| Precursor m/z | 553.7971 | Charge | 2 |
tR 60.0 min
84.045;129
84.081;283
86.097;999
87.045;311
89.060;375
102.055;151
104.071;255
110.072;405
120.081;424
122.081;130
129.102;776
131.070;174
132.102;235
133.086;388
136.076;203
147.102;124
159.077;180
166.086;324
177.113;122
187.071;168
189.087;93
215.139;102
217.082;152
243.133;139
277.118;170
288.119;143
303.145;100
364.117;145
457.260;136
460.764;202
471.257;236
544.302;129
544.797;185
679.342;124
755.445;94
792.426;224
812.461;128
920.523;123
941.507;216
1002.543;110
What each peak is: 84.045 [imm. E-H2O], 84.081 [imm. K-NH3], 86.097 [imm. L/I], 102.055 [imm. E], 120.081 [imm. F], 159.077 [a2], 166.086 [y1], 187.071 [b2], 215.139 [LE-CO internal], 243.133 [LE internal], 277.118 [y2-H2O], 460.764 [y7++], 471.257 [b8++], 679.342 [y5], 792.426 [y6], 812.461 [b7], 920.523 [y7], 941.507 [b8]
Peptide: GEKIRDLEF - 99%
Mods: none; Calculated monoisotopic mass: 1105.5768 Da; From protein: Liprin-beta-1 (PPFIBP1, Q86W92); Position in protein: 131-139; Species: Homo sapiens

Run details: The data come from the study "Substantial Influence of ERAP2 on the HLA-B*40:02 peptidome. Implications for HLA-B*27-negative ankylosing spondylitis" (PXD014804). The sample was taken from Homo sapiens. The sample: strain: HMy2.C1R transfected with HLA-B*40:02; material: B lymphoblastoid cells; extract: HLA class I-bound peptides (W6/32 immunoaffinity, acid elution). The peptides were not produced by a protease digestion step. Which instrument and fragmentation? Q Exactive and HCD.